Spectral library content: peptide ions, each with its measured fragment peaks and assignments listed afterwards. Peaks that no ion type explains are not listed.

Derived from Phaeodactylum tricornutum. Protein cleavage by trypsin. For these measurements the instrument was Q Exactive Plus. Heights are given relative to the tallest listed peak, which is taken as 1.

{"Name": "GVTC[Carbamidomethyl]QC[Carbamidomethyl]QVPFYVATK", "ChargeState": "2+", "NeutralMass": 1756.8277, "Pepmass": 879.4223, "mz": [129.102,130.086,133.042,136.075,147.112,157.096,173.091,217.132,230.149,234.090,240.133,244.074,245.127,248.159,258.143,262.084,289.095,301.186,319.196,388.162,390.139,400.165,408.190,417.154,418.263,449.123,507.257,546.234,550.172,577.181,578.291,581.327,679.346,807.437,825.446,924.520,933.392,1035.552,1052.570,1212.603,1323.641,1340.654], "rel": [0.32,0.08,0.11,0.12,0.19,0.16,0.04,0.06,0.07,0.06,0.06,0.04,0.11,0.23,0.11,0.19,0.30,0.05,0.42,0.08,0.10,0.05,0.26,0.04,0.23,0.07,0.17,0.04,0.04,0.05,0.14,0.17,0.06,0.06,1.00,0.18,0.04,0.09,0.08,0.19,0.06,0.06], "label": ["a(2)","y(1)-NH3","C(cam) immonium","Y immonium","y(1)","b(2)","AT internal","PF-CO internal","a(3)","TC[Carbamidomethyl]-CO internal","b(3)-H2O","TC[Carbamidomethyl]-H2O internal","PF internal","y(2)","b(3)","TC[Carbamidomethyl] internal","C[Carbamidomethyl]Q internal","y(3)-H2O","y(3)","C[Carbamidomethyl]QV internal","TC[Carbamidomethyl]Q internal","b(4)-H2O","PFY internal","QC[Carbamidomethyl]Q internal","y(4)","C[Carbamidomethyl]QC[Carbamidomethyl] internal","VPFY internal","b(5)","TC[Carbamidomethyl]QC[Carbamidomethyl] internal","C[Carbamidomethyl]QC[Carbamidomethyl]Q internal","PFYVA internal","y(5)","PFYVAT internal","y(7)-H2O","y(7)","y(8)","b(8)","y(9)-NH3","y(9)","y(10)","y(11)-NH3","y(11)"]}
Confidence: 99%

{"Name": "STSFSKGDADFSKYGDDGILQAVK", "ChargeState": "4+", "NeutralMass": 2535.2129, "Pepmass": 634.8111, "mz": [189.086,198.123,200.102,207.112,216.133,235.106,242.149,246.180,258.107,299.171,313.185,317.217,412.255,427.265,428.249,445.275,451.144,558.359,653.855,697.370,705.355,728.464,770.908,783.380,828.410,843.494,863.935,881.397,949.956,958.528,996.427,1015.537,1178.602], "rel": [0.71,0.20,0.08,0.76,0.80,0.33,0.31,0.34,0.27,0.11,0.31,0.46,0.09,0.10,0.26,0.41,0.08,1.00,0.10,0.12,0.11,0.32,0.13,0.14,0.09,0.20,0.08,0.09,0.25,0.11,0.11,0.63,0.64], "label": ["b(2)","SK-H2O internal","QA internal","SF-CO internal","SK internal","SF internal","LQ internal","y(2)","b(3)-H2O","QAV internal","LQA internal","y(3)","GILQ internal","y(4)-H2O","y(4)-NH3","y(4)","YGDD internal","y(5)","y(12) 2+","y(13) 2+","y(20) 3+","y(7)","y(14) 2+","y(22) 3+","y(15) 2+","y(8)","y(16) 2+","b(9)","y(18) 2+","y(9)","b(10)","y(10)","y(11)"]}
Confidence: 99%

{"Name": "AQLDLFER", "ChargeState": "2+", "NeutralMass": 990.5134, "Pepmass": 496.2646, "mz": [84.045,86.097,101.071,102.055,112.087,120.080,158.092,172.107,175.118,183.076,200.102,287.133,304.160,342.201,451.227,451.738,564.312,679.336,792.420,903.458], "rel": [0.10,1.00,0.09,0.04,0.05,0.49,0.08,0.05,0.47,0.31,0.46,0.04,0.05,0.04,0.10,0.06,0.31,0.27,0.38,0.07], "label": ["E-H2O immonium","L/I immonium","Q immonium","E immonium","R-NH3 immonium","F immonium","y(1)-NH3","a(2)","y(1)","b(2)-NH3","b(2)","y(2)-NH3","y(2)","LDL internal","y(3)","y(7)-H2O 2+","y(4)","y(5)","y(6)","y(7)-NH3"]}
Confidence: 99%

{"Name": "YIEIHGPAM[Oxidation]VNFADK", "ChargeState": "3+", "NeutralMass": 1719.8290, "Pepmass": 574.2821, "mz": [120.081,129.102,130.086,136.075,147.112,167.092,169.097,195.087,214.118,215.138,223.155,226.117,243.132,244.128,249.159,251.148,262.138,277.154,308.171,333.177,362.181,380.191,437.213,480.243,569.783,594.284,601.782,693.352,713.844,944.480,1001.500,1008.478,1065.503], "rel": [0.27,0.20,0.09,1.00,0.14,0.02,0.02,0.07,0.02,0.05,0.02,0.04,0.04,0.03,0.40,0.04,0.10,0.05,0.02,0.05,0.08,0.11,0.03,0.05,0.09,0.06,0.09,0.05,0.03,0.07,0.12,0.04,0.07], "label": ["F immonium","y(1)-H2O","y(1)-NH3","Y immonium","y(1)","y(3) 2+","PA internal","HG internal","VN internal","IE-CO internal","IH-CO internal","GPA internal","IE internal","y(2)-H2O","a(2)","IH internal","y(2)","b(2)","IHG internal","y(3)","EIH-H2O internal","EIH internal","EIHG internal","y(4)","y(11)-CH4SO 2+","y(5)","y(11) 2+","y(6)","y(13)-H2O 2+","y(9)-CH4SO","y(10)-CH4SO","y(9)","y(10)"]}
Confidence: 99%

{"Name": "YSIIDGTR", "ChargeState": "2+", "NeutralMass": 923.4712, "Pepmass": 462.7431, "mz": [136.075,158.092,175.118,223.107,251.102,333.187,346.175,448.213,561.297,674.380], "rel": [1.00,0.05,0.22,0.16,0.11,0.27,0.05,0.15,0.27,0.18], "label": ["Y immonium","y(1)-NH3","y(1)","a(2)","b(2)","y(3)","b(3)-H2O","y(4)","y(5)","y(6)"]}
Confidence: 99%

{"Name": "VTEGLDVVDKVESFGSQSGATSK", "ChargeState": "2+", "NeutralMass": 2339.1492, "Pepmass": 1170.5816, "mz": [183.112,201.123,234.144,286.137,288.117,312.154,335.191,385.207,387.186,401.204,406.226,415.179,463.249,472.278,482.262,500.273,550.281,597.285,615.296,661.316,678.339,686.369,696.355,714.364,765.371,795.418,813.434,822.391,863.430,928.458,969.461,1006.003,1056.494,1070.523,1121.049,1121.547,1137.612,1155.624,1161.573,1167.531,1185.534,1412.697,1509.726,1510.698,1527.724,1626.791,1725.860,1840.878], "rel": [0.21,0.21,0.37,0.11,0.22,0.16,0.58,0.14,0.26,0.13,0.18,0.31,0.50,0.16,0.15,0.18,0.65,0.41,0.77,0.13,0.20,0.20,0.35,0.63,0.27,0.12,0.22,0.76,0.15,0.21,0.45,0.24,0.89,0.21,0.16,0.25,0.14,0.43,0.40,0.20,1.00,0.69,0.14,0.16,0.96,0.79,0.27,0.27], "label": ["b(2)-H2O","b(2)","y(2)","GLD internal","TEG internal","b(3)-H2O","y(3)","GLDV internal","b(4)","TEGL internal","y(4)","EGLD internal","y(5)","a(5)","b(5)-H2O","b(5)","y(6)","b(6)-H2O","b(6)","y(7)-NH3","y(7)","a(7)","b(7)-H2O","b(7)","y(8)","b(8)-H2O","b(8)","y(9)","y(17) 2+","b(9)","y(10)","y(20) 2+","y(11)","y(21) 2+","y(22) 2+","y(22) 2+ 13C","b(11)-H2O","b(11)","p-H2O 2+","y(12)-H2O","y(12)","y(14)","y(15)-H2O","y(15)-NH3","y(15)","y(16)","y(17)","y(18)"]}
Confidence: 99%